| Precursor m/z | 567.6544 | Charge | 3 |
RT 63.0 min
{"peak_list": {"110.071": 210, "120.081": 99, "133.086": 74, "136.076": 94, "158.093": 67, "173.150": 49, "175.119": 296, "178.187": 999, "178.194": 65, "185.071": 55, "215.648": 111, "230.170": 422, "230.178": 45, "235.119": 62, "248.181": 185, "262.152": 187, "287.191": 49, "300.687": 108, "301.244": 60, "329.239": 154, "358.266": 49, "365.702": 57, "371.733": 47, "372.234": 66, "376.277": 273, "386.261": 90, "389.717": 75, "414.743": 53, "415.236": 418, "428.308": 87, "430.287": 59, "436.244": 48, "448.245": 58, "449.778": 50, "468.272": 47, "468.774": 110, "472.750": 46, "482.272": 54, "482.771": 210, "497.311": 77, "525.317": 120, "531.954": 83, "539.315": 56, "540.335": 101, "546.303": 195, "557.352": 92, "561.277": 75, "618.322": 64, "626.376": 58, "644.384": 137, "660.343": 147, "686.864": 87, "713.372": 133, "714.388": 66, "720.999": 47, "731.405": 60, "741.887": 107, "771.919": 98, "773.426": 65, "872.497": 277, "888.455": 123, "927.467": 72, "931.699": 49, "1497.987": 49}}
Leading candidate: [TMT6plex]-VVESLDVGQDRVR (high)
Elemental formula: C69[13C]4H126N21[15N]O24; Mass error: -0.4 ppm; From protein: Collagen alpha-3(VI) chain (COL6A3, P12111); Organism: Homo sapiens; Neutral mass: 1699.941 Da
Peak annotations:
175.119 → y(1) +R
430.287 → y(3) +RV
215.648 → y(3)++
365.702 → y(6)++ +GQD
415.236 → y(7)++ +V
472.750 → y(8)++ +D
686.864 → y(12)++
329.239 → b(1) +[TMT6plex]-V
428.308 → b(2) +V
557.352 → b(3) +E
644.384 → b(4) +S
872.497 → b(6) +LD
714.388 → b(11)++
158.093 → y(1)-NH3
713.372 → y(6)-NH3
927.467 → y(8)-NH3
626.376 → b(4)-H2O
301.244 → a(1)
230.170 → intact tag

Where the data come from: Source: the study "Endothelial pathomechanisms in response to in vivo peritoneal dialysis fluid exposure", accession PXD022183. Material from Homo sapiens was analysed. Digestion was done with trypsin. Acquisition: HCD on Q Exactive.